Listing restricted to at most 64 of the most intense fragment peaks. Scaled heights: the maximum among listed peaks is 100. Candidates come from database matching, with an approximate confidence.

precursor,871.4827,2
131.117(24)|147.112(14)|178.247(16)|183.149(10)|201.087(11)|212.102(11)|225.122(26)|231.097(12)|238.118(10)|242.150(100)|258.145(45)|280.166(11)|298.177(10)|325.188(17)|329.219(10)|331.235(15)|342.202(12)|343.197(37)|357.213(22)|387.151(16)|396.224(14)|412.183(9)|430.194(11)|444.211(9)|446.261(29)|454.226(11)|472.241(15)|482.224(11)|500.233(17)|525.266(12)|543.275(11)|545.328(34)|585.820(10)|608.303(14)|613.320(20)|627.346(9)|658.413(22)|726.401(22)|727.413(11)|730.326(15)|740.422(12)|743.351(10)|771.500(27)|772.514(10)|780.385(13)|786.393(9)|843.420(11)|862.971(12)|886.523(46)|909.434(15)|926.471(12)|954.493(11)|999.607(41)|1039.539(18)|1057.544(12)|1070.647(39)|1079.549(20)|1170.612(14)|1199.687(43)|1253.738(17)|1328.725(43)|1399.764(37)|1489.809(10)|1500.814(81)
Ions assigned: 658.41 is y5 | 771.50 is y6 | 1399.76 is y11 | 1500.81 is y12 | 242.15 is b2 | 343.20 is b3 | 472.24 is b4 | 843.42 is b7 | 627.35 is y10-NH3 2+ | 225.12 is b2-NH3 | 325.19 is b3-H2O | 454.23 is b4-H2O | 862.97 is prec-NH3 2+ | 500.23 is internal ELEQ
Candidate: QLTEELEQLRAKQR (strong, 85%)
Molecular formula: C73H128N24O25 | Calculated monoisotopic mass: 1740.9482 Da | Mass error: +1.5 ppm | Share of listed intensity explained: 33% | Bond coverage: 6 of 13 | Observed mass: 1740.951 Da | Order not shown by the fragments: Q1-L2, E5-E7, R10-R14

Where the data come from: The enzyme used for digestion was trypsin. These are HCD spectra.